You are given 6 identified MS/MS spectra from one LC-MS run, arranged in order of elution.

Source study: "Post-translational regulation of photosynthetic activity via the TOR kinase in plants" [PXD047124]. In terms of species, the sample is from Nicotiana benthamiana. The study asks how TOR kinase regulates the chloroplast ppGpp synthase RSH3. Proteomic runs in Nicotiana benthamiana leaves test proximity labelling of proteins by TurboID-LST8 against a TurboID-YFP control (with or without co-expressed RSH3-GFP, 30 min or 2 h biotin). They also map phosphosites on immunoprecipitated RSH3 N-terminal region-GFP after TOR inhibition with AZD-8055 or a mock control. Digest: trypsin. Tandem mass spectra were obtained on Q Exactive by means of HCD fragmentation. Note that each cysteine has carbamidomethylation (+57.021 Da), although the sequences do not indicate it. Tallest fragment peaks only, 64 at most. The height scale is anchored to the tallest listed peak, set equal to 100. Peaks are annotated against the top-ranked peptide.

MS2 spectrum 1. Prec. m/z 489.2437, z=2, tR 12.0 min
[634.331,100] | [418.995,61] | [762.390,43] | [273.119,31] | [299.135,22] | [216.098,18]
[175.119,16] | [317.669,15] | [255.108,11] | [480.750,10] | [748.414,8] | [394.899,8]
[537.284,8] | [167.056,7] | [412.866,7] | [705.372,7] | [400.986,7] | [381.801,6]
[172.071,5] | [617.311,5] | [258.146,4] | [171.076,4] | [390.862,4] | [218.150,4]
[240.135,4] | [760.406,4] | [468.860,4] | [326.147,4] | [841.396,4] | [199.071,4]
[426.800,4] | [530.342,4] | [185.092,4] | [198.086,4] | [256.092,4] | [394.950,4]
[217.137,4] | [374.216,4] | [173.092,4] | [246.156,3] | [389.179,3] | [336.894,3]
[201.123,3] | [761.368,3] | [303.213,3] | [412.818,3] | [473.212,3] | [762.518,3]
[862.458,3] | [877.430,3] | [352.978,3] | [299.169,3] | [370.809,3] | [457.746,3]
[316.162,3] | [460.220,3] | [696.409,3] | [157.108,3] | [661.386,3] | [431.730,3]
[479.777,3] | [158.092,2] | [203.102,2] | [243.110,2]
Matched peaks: {"175.12": "y1 +R", "246.16": "y2 +A", "374.22": "y3 +Q", "634.33": "y5 +PY", "317.67": "y5 2+", "705.37": "y6 +A", "762.39": "y7 +G", "216.10": "b2 +TN", "273.12": "b3 +G", "157.11": "y1-H2O", "158.09": "y1-NH3", "617.31": "y5-NH3", "198.09": "b2-H2O", "199.07": "b2-NH3", "255.11": "b3-H2O", "256.09": "b3-NH3", "326.15": "b4-H2O", "172.07": "internal-NG", "243.11": "internal-NGA", "389.18": "internal-PYQ", "460.22": "internal-APYQ"}
Suggested sequence: TNGAPYQAR 0.99

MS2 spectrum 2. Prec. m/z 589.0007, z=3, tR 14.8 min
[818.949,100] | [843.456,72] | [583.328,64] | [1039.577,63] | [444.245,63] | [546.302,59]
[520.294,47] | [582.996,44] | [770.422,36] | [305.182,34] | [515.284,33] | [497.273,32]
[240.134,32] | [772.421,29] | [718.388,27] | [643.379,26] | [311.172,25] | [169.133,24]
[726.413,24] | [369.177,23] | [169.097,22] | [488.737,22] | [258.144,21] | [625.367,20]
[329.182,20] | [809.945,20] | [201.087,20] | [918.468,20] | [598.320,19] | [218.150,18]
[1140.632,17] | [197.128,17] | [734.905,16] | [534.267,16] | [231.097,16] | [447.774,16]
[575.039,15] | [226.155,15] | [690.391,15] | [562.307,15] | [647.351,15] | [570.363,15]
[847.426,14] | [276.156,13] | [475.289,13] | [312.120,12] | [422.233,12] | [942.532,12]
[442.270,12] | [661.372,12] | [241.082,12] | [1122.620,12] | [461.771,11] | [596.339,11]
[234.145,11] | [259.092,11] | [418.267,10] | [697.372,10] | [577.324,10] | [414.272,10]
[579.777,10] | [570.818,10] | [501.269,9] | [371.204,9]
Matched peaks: {"276.16": "y2 +EK", "444.25": "y4 +PA", "515.28": "y5 +A", "258.14": "y5 2+", "643.38": "y6 +K", "772.42": "y7 +E", "843.46": "y8 +A", "422.23": "y8 2+", "942.53": "y9 +V", "1039.58": "y10 +P", "520.29": "y10 2+", "1140.63": "y11 +T", "570.82": "y11 2+", "734.91": "y14 2+ +AEK", "770.42": "y15 2+ +A", "818.95": "y16 2+ +P", "546.30": "y16 3+", "226.16": "b2 +KP", "497.27": "b5 +AAE", "625.37": "b6 +K", "726.41": "b7 +T", "461.77": "b9 2+ +PV", "1122.62": "b11 +AE", "661.37": "b13 2+ +KA", "809.95": "b16 2+ +PAE", "329.18": "y3-H2O", "562.31": "y11-NH3 2+", "240.13": "b5-H2O 2+", "583.00": "prec-H2O 3+", "583.33": "prec-NH3 3+", "169.10": "internal-PA", "169.13": "internal-PV-CO", "197.13": "internal-PV", "201.09": "internal-AE", "369.18": "internal-PAAE", "596.34": "internal-PVAEKA", "598.32": "internal-PAAEKT"}
Suggested sequence: KPAAEKTPVAEKAPAEK 0.99

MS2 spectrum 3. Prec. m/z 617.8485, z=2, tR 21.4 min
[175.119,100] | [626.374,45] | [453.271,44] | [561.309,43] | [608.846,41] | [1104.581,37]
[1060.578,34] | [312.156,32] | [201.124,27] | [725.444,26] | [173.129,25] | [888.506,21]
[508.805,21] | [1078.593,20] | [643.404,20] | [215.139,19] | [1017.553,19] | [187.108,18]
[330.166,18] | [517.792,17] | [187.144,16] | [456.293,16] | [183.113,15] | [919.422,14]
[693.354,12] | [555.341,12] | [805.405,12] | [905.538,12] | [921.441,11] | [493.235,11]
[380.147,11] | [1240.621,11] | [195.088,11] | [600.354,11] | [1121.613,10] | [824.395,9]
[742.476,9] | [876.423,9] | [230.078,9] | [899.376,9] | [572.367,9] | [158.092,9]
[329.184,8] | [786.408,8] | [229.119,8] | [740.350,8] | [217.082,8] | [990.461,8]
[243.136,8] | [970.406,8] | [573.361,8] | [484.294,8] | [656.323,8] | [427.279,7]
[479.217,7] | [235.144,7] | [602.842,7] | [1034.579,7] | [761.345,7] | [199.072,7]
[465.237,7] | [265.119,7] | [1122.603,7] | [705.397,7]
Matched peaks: {"175.12": "y1 +R", "572.37": "y4 +QLR", "643.40": "y5 +A", "742.48": "y6 +V", "905.54": "y7 +Y", "453.27": "y7 2+", "1034.58": "y8 +E", "517.79": "y8 2+", "1121.61": "y9 +S", "561.31": "y9 2+", "201.12": "b2 +IS", "330.17": "b3 +E", "493.24": "b4 +Y", "1060.58": "b9", "158.09": "y1-NH3", "427.28": "y3-NH3", "555.34": "y4-NH3", "626.37": "y5-NH3", "725.44": "y6-NH3", "888.51": "y7-NH3", "1017.55": "y8-NH3", "1104.58": "y9-NH3", "183.11": "b2-H2O", "312.16": "b3-H2O", "173.13": "a2", "465.24": "a4", "608.85": "prec-H2O 2+", "199.07": "internal-SE-H2O", "217.08": "internal-SE", "380.15": "internal-SEY", "479.22": "internal-SEYV"}
Suggested sequence: ISEYVAQLRR 0.99

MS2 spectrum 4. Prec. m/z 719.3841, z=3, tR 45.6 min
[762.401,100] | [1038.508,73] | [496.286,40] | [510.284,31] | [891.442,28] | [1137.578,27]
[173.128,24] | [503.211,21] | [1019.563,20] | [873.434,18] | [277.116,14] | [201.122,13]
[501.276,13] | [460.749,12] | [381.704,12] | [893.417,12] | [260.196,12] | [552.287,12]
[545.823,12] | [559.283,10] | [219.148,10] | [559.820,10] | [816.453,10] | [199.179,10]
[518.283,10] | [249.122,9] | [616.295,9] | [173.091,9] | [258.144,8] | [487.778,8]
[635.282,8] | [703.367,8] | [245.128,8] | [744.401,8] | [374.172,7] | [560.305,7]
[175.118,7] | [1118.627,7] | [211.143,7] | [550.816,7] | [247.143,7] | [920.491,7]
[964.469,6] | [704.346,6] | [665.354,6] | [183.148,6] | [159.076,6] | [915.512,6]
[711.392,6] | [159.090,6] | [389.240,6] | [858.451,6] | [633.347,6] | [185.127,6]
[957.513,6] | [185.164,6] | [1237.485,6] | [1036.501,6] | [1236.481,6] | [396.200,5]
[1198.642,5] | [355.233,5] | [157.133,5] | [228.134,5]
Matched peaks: {"260.20": "y2 +LK", "389.24": "y3 +E", "518.28": "y4 +E", "665.35": "y5 +F", "762.40": "y6 +P", "381.70": "y6 2+", "891.44": "y7 +E", "1038.51": "y8 +F", "1137.58": "y9 +V", "173.09": "b2 +AT", "552.29": "b5 +NHK", "920.49": "b9", "460.75": "b9 2+", "1019.56": "b10 +V", "510.28": "b10 2+", "1118.63": "b11 +V", "559.82": "b11 2+", "633.35": "b12 2+ +F", "873.43": "y7-H2O", "501.28": "b10-H2O 2+", "550.82": "b11-H2O 2+", "159.08": "internal-TG", "183.15": "internal-PL-CO", "211.14": "internal-PL", "219.15": "internal-VF-CO", "245.13": "internal-PF", "247.14": "internal-VF", "249.12": "internal-FE-CO", "258.14": "internal-TGV", "277.12": "internal-FE", "374.17": "internal-FEP", "503.21": "internal-EPFE", "616.30": "internal-PFEEL"}
Suggested sequence: ATNHKPLTGVVFEPFEELK 0.99

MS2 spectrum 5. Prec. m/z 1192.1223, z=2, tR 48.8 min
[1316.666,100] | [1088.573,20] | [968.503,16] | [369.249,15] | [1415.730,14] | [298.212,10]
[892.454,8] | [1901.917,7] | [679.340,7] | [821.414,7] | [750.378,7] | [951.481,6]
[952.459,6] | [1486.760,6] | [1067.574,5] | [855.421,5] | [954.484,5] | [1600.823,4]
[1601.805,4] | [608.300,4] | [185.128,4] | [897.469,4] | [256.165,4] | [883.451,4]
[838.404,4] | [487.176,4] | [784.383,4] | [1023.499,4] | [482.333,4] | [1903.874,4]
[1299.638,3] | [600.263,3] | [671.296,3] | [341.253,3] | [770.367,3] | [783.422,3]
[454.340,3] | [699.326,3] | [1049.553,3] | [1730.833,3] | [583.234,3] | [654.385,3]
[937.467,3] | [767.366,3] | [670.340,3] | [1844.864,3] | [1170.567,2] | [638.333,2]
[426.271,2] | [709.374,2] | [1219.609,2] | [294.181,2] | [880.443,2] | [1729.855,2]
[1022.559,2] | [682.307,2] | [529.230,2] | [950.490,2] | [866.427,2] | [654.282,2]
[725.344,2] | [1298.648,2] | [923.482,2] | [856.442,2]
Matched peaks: {"294.18": "y2 +FK", "608.30": "y5 +NEA", "679.34": "y6 +A", "750.38": "y7 +A", "821.41": "y8 +A", "892.45": "y9 +A", "1088.57": "y11 +PV", "1219.61": "y12 +M", "1316.67": "y13 +P", "1415.73": "y14 +V", "1486.76": "y15 +A", "1600.82": "y16 +N", "1729.86": "y17 +E", "1844.86": "y18 +D", "1901.92": "y19 +G", "185.13": "b2 +LA", "298.21": "b3 +L", "369.25": "b4 +A", "482.33": "b5 +L", "654.39": "b7 +GD", "783.42": "b8 +E", "897.47": "b9 +N", "968.50": "b10 +A", "1067.57": "b11 +V", "1298.65": "y13-H2O", "1299.64": "y13-NH3", "880.44": "b9-NH3", "950.49": "b10-H2O", "951.48": "b10-NH3", "1049.55": "b11-H2O", "341.25": "a4", "454.34": "a5", "256.17": "internal-ALA"}
Suggested sequence: LALALGDENAVPMPVAAAANEAFK 0.99

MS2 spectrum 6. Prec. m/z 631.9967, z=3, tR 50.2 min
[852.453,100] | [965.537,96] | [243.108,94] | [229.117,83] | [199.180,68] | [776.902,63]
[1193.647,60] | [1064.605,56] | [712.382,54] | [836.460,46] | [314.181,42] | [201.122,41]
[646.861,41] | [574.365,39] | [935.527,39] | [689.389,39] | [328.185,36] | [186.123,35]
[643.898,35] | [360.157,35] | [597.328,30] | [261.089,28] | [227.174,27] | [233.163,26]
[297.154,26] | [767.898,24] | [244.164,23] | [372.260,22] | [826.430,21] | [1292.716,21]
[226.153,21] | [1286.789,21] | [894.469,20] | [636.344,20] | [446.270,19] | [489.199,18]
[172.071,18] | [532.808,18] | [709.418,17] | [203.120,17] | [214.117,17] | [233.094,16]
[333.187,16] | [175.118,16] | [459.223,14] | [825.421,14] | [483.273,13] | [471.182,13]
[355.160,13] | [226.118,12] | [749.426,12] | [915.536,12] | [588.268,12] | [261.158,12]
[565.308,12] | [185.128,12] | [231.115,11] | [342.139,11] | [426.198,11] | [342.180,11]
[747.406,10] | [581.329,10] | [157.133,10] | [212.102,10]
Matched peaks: {"175.12": "y1 +R", "333.19": "y3 +TG", "446.27": "y4 +L", "574.37": "y5 +K", "689.39": "y6 +D", "852.45": "y7 +Y", "965.54": "y8 +I", "483.27": "y8 2+", "1064.61": "y9 +V", "532.81": "y9 2+", "1193.65": "y10 +E", "597.33": "y10 2+", "1292.72": "y11 +V", "646.86": "y11 2+", "712.38": "y12 2+ +M", "776.90": "y13 2+ +E", "826.43": "y14 2+ +V", "243.11": "b3 +AGN", "767.90": "y13-H2O 2+", "172.07": "internal-GN", "186.12": "internal-NV-CO", "201.12": "internal-VE-CO", "203.12": "internal-MV-CO", "214.12": "internal-NV", "229.12": "internal-VE", "231.12": "internal-MV", "233.09": "internal-EM-CO", "261.09": "internal-EM", "328.19": "internal-VEV", "360.16": "internal-VEM", "459.22": "internal-VEMV", "489.20": "internal-EMVE"}
Suggested sequence: AGNVEMVEVIYDKLTGR 0.99